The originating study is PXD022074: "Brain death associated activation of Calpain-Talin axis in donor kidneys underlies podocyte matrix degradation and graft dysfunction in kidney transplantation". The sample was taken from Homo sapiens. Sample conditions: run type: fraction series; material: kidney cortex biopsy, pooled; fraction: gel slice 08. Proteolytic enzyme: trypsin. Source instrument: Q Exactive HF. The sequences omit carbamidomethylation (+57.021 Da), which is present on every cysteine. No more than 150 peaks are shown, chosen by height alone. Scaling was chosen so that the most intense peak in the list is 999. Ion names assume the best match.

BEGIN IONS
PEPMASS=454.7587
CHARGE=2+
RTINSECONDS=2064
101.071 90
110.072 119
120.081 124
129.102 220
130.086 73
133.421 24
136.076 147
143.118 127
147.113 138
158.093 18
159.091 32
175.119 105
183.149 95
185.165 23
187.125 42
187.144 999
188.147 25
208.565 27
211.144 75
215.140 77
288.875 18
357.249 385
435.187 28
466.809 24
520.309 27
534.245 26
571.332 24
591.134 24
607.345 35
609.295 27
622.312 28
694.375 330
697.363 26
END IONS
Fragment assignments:
147.113 → y1 +K
357.249 → y3 +PI
520.309 → y4 +Y
607.345 → y5 +S
694.375 → y6 +S
215.140 → b2 +TL
129.102 → y1-H2O
130.086 → y1-NH3
187.144 → a2
183.149 → internal-PI-CO
211.144 → internal-PI
435.187 → internal-SSYP
136.076 → Imm-Y
188.147 → a2 iso1
Rank 1: TLSSYPIK (firm, 99%)
Modified residues: none; Elemental formula: C42H69N9O13; Theoretical neutral mass: 907.5015 Da; Precursor error: +1.5 ppm; Cleavages seen: 5 of 7; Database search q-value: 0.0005; Residues the ladder does not order: T1-L2, P6-I7